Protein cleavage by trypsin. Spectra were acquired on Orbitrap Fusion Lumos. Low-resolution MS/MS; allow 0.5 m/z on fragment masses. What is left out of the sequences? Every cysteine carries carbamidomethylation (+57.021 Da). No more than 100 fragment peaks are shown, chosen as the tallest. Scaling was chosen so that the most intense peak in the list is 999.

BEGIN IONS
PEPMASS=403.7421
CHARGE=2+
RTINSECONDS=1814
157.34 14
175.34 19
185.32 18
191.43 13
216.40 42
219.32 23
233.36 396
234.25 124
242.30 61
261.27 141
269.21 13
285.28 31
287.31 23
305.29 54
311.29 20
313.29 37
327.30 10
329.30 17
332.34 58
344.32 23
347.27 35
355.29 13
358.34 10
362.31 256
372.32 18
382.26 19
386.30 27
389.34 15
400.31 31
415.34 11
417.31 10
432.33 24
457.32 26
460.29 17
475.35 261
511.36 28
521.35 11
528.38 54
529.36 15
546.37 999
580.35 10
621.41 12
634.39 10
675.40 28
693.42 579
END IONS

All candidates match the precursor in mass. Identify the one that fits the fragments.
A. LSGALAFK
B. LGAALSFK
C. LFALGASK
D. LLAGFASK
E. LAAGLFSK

Choice C, LFALGASK.

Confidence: 99%
Ions assigned: [(546.37, "y6"), (693.42, "y7"), (233.36, "a2"), (475.35, "y5"), (362.31, "y4"), (261.27, "b2"), (234.25, "y2"), (332.34, "b3"), (528.38, "y6-H2O"), (305.29, "y3"), (347.27, "y7²⁺"), (675.40, "y7-H2O"), (457.32, "y5-H2O"), (287.31, "y3-H2O"), (344.32, "y4-H2O")]